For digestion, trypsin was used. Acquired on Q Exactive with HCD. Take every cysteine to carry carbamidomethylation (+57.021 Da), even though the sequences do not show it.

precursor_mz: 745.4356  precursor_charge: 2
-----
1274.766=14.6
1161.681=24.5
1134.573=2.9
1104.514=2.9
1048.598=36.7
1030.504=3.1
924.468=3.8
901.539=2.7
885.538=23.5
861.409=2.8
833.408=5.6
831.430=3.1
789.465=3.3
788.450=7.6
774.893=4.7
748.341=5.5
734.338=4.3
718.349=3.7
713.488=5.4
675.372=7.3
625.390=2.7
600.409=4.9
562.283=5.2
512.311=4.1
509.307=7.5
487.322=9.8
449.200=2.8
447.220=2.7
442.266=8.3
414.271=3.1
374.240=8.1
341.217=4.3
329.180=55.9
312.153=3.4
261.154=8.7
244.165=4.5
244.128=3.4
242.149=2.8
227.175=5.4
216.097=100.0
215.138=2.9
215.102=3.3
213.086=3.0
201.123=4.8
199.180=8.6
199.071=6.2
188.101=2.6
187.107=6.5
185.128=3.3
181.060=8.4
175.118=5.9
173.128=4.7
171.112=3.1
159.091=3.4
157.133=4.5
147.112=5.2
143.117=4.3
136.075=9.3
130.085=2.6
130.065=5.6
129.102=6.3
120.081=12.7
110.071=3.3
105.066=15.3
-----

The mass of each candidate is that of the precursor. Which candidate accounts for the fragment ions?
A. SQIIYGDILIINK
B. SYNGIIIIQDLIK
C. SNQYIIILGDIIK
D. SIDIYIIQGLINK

Final answer: A, SQIIYGDILIINK.

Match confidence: 99%
What each peak is: 129.102 is y1-18 | 130.085 is y1-17 | 136.075 is imm. Y | 147.112 is y1 | 188.101 is a2 | 199.071 is b2-17 | 199.180 is int. II-28 | 216.097 is b2 | 227.175 is int. II | 242.149 is int. QI | 244.128 is y2-17 | 261.154 is y2 | 312.153 is b3-17 | 329.180 is b3 | 341.217 is int. IIN | 374.240 is y3 | 414.271 is a4 | 442.266 is b4 | 449.200 is int. IYGD | 487.322 is y4 | 600.409 is y5 | 713.488 is y6 | 885.538 is y8 | 1048.598 is y9 | 1161.681 is y10 | 1274.766 is y11